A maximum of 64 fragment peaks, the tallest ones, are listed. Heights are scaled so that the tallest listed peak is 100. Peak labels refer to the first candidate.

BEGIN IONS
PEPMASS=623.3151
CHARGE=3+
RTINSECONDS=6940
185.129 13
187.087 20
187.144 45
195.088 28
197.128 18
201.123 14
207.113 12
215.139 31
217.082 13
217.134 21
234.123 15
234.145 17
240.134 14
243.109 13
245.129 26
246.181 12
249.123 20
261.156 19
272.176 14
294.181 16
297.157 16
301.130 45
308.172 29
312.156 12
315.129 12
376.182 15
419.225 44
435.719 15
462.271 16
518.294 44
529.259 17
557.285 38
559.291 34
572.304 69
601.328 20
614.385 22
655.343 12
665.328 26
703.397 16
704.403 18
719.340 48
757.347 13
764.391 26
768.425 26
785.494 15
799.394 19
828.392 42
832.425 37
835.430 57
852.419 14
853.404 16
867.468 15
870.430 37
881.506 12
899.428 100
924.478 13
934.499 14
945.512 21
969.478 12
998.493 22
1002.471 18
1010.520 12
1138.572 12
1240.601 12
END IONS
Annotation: 234.145 -> y2+ +SK | 419.225 -> y4+ +GQ | 518.294 -> y5+ +V | 665.328 -> y6+ +M[+15.9949] | 828.392 -> y7+ +Y | 899.428 -> y8+ +A | 998.493 -> y9+ +V | 1240.601 -> y12+ +GNA | 215.139 -> b2+ +LT | 529.259 -> b5+ +DAQ | 799.394 -> b8+ +VGN | 870.430 -> b9+ +A | 601.328 -> y6-CH4SO+ | 764.391 -> y7-CH4SO+ | 835.430 -> y8-CH4SO+ | 934.499 -> y9-CH4SO+ | 197.128 -> b2-H2O+ | 312.156 -> b3-H2O+ | 852.419 -> b9-H2O+ | 853.404 -> b9-NH3+ | 187.144 -> a2+ | 243.109 -> int(GNA) | 315.129 -> int(DAQ)
Best candidate: LTDAQVGNAVAYM[+15.9949]VGQSK
Estimated confidence: 99%
Formula: C79H130N22O28S
Error: +4.8 ppm
Intensity explained: 43%
Protein: Cytochrome c-555 (CT0075, Q8KG93)
Residues: 91-108
Species: Chlorobaculum tepidum
Observed mass: 1866.923 Da

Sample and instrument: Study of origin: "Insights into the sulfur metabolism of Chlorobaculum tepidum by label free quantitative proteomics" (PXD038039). Biological source: Chlorobaculum tepidum TLS. Sample conditions: material: whole cell lysate; time: 20 hours post incubation. The sample was digested using trypsin. Fragmentation method: HCD.